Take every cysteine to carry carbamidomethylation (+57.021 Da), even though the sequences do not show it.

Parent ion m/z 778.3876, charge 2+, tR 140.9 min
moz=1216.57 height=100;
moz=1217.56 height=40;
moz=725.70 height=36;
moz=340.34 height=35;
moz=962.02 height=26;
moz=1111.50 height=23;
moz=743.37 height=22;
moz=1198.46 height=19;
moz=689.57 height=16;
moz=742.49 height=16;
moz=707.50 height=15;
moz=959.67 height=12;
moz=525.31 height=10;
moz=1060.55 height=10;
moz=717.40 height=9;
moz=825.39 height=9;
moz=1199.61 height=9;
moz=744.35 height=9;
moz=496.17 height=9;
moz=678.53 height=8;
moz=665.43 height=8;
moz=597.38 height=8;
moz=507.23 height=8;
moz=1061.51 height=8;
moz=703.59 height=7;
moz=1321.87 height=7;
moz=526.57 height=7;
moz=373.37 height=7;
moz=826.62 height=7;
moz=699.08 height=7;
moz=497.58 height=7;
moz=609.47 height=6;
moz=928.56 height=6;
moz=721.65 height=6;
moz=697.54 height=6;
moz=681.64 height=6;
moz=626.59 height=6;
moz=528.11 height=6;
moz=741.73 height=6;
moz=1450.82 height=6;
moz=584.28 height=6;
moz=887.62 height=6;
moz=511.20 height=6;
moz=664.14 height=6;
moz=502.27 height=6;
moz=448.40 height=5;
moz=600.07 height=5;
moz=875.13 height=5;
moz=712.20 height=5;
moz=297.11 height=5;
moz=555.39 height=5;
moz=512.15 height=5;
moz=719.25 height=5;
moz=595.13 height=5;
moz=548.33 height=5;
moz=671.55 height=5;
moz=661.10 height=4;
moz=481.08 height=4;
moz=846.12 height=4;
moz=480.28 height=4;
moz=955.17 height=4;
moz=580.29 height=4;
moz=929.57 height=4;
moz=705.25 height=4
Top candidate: [Acetyl]-ALLPFFDLTNFES
Probability: 99%
Other possibilities: none
Calculated mass: 1554.7606 Da
Share of listed intensity explained: 41%
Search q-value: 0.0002
Protein match: Histidine biosynthesis bifunctional protein his7 (his7, O59667)
Location: 2-14
Neutral mass: 1554.761 Da
Marked peaks: y4+ = 496.17; y5+ = 597.38; y7+ = 825.39; y10+ = 1216.57; b3+ = 340.34; b5+ = 584.28; b8+ = 959.67; b9+ = 1060.55; b11+ = 1321.87; b12+ = 1450.82; y5-NH3+ = 580.29; y10-H2O+ = 1198.46; b9+ 13C = 1061.51; y10-H2O+ 13C = 1199.61; y10+ 13C = 1217.56

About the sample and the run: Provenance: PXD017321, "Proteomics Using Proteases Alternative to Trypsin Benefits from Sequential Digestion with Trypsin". The material is from Schizosaccharomyces pombe OY26. Recorded for this sample: strain: oy26; material: whole cell lysate; extract: in-gel digest with AspN. Digestion protease: Asp-N. The measurements used LTQ Orbitrap Elite as the mass spectrometer and CID for fragmentation. MS2 resolution: low (0.5 m/z tolerance).